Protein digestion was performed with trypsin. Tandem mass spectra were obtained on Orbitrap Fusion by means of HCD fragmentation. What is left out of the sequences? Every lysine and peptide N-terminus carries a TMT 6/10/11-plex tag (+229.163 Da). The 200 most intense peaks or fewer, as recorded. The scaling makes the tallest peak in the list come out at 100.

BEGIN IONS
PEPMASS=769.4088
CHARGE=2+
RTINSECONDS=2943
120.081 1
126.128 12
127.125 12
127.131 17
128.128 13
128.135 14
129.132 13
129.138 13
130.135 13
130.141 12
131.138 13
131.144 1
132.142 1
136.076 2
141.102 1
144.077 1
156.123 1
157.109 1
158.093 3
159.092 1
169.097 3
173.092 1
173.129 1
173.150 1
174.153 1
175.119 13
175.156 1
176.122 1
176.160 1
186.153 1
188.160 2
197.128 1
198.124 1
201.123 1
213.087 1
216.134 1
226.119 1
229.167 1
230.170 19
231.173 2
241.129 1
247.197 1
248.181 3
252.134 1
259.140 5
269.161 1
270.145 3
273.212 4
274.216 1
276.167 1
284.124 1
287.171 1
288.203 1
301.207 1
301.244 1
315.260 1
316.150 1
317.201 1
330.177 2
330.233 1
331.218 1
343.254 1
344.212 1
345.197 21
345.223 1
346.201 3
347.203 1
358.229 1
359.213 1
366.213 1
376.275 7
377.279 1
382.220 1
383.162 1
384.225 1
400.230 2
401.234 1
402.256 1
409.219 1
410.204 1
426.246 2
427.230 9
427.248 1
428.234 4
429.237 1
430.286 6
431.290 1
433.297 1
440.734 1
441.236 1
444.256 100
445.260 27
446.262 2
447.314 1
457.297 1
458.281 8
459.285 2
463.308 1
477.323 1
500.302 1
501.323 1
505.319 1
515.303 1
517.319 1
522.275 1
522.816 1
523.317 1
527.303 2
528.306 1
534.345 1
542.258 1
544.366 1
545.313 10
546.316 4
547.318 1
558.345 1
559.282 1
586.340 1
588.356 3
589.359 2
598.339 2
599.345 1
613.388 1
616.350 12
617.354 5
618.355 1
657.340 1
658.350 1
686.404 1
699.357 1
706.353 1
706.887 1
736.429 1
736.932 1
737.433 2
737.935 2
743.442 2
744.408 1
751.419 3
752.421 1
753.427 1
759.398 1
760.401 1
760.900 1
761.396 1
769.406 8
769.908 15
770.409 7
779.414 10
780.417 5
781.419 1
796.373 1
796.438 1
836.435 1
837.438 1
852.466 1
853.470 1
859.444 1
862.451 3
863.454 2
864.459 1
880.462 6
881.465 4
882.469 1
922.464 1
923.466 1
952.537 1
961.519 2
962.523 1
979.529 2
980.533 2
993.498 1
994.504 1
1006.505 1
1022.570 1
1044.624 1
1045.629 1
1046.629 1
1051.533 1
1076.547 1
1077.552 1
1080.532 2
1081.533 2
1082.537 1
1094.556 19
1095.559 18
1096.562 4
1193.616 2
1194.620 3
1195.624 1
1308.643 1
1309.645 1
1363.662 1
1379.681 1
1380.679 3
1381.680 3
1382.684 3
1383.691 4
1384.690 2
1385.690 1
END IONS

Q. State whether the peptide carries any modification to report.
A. Nope.

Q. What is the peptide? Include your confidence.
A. DISAYTVDPATR
Conf.: confident

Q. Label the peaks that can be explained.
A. reporter at 126.128 | reporter at 127.125 | reporter at 127.131 | reporter at 128.128 | reporter at 128.135 | reporter at 129.132 | reporter at 129.138 | reporter at 130.135 | reporter at 130.141 | reporter at 131.138 | reporter at 131.144 | reporter iso1 at 132.142 | imm. Y at 136.076 | int(PA-CO) at 141.102 | y1-H2O at 157.109 | y1-NH3 at 158.093 | int(PA) at 169.097 | int(AT) at 173.092 | int(IS-CO) at 173.129 | y1 at 175.119 | y1 iso1 at 176.122 | int(IS) at 201.123 | int(DP) at 213.087 | whole tag at 230.170 | whole tag iso1 at 231.173 | int(PAT-H2O) at 252.134 | y2-NH3 at 259.140 | int(PAT) at 270.145 | y2 at 276.167 | int(DPA) at 284.124 | int(TVD) at 316.150 | a1 at 317.201 | y3-NH3 at 330.177 | b1 at 345.197 | b1 iso1 at 346.201 | b1 iso2 at 347.203 | y4-H2O at 426.246 | y4-NH3 at 427.230 | y4-H2O iso1 at 427.248 | y4-NH3 iso1 at 428.234 | y4-NH3 iso2 at 429.237 | a2 at 430.286 | a2 iso1 at 431.290 | y4 at 444.256 | y4 iso1 at 445.260 | y4 iso2 at 446.262 | b2 at 458.281 | b2 iso1 at 459.285 | a3 at 517.319 | b3-H2O at 527.303 | b3-H2O iso1 at 528.306 | y5-NH3 at 542.258 | b3 at 545.313 | b3 iso1 at 546.316 | b3 iso2 at 547.318 | y5 at 559.282 | a4 at 588.356 | a4 iso1 at 589.359 | b4-H2O at 598.339 | b4-H2O iso1 at 599.345 | b4 at 616.350 | b4 iso1 at 617.354 | b4 iso2 at 618.355 | a5 at 751.419 | a5 iso1 at 752.421 | a5 iso2 at 753.427 | y7 at 759.398 | precursor-H2O^2+ at 760.401 | precursor-H2O^2+ iso1 at 760.900 | precursor-H2O^2+ iso2 at 761.396 | precursor^2+ at 769.406 | precursor^2+ iso1 at 769.908 | precursor^2+ iso2 at 770.409 | b5 at 779.414 | b5 iso1 at 780.417 | b5 iso2 at 781.419 | a6 at 852.466 | a6 iso1 at 853.470 | b6-H2O at 862.451 | b6-H2O iso1 at 863.454 | b6-H2O iso2 at 864.459 | b6 at 880.462 | b6 iso1 at 881.465 | b6 iso2 at 882.469 | y8 at 922.464 | y8 iso1 at 923.466 | b7-H2O at 961.519 | b7-H2O iso1 at 962.523 | b7 at 979.529 | b7 iso1 at 980.533 | y9 at 993.498 | y9 iso1 at 994.504 | b8-H2O at 1076.547 | b8-H2O iso1 at 1077.552 | y10 at 1080.532 | y10 iso1 at 1081.533 | y10 iso2 at 1082.537 | b8 at 1094.556 | b8 iso1 at 1095.559 | b8 iso2 at 1096.562 | y11 at 1193.616 | y11 iso1 at 1194.620 | y11 iso2 at 1195.624

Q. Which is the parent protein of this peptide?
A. [F-actin]-monooxygenase Mical (Mical, Q86BA1), residues 496 to 507.

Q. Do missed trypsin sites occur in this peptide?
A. No missed cleavages.

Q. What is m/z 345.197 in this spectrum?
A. The peak at m/z 345.197 is b1: the first residue (D), charge 1+.